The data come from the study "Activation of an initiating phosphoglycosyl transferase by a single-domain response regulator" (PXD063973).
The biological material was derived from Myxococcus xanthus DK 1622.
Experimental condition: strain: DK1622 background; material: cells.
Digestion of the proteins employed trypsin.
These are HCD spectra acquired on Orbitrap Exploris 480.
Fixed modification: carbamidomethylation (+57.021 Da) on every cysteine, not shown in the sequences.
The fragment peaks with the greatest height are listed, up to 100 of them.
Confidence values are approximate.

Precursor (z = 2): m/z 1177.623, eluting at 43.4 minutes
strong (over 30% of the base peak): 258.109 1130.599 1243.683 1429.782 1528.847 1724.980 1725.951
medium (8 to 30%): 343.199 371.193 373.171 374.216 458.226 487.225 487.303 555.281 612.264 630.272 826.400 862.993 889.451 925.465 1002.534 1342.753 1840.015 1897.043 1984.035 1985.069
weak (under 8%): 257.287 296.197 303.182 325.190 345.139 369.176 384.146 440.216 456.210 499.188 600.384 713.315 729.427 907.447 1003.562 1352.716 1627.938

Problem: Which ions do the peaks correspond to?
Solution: {"b3": 258.109, "internal PVV": 296.197, "y2": 303.182, "a4": 343.199, "internal GDPV": 369.176, "b4": 371.193, "internal ISGD": 373.171, "y3": 374.216, "b5-H2O": 440.216, "b5": 458.226, "y4": 487.303, "y5": 600.384, "b7-H2O": 612.264, "b7": 630.272, "y6": 729.427, "b9": 826.400, "y15++": 862.993, "y7": 889.451, "b10-H2O": 907.447, "b10": 925.465, "y8": 1002.534, "y9": 1130.599, "y10": 1243.683, "y11": 1342.753, "b14": 1352.716, "y12": 1429.782, "y13": 1528.847, "y14": 1627.938, "y15": 1724.980, "y16": 1840.015, "y17": 1897.043, "y18": 1984.035}

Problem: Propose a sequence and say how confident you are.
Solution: ADAISGDPVVSVIQLCELLAQR, 0.99

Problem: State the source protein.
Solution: 4-oxalocrotonate decarboxylase (MXAN_0925, Q1DDT7), residues 198 to 219.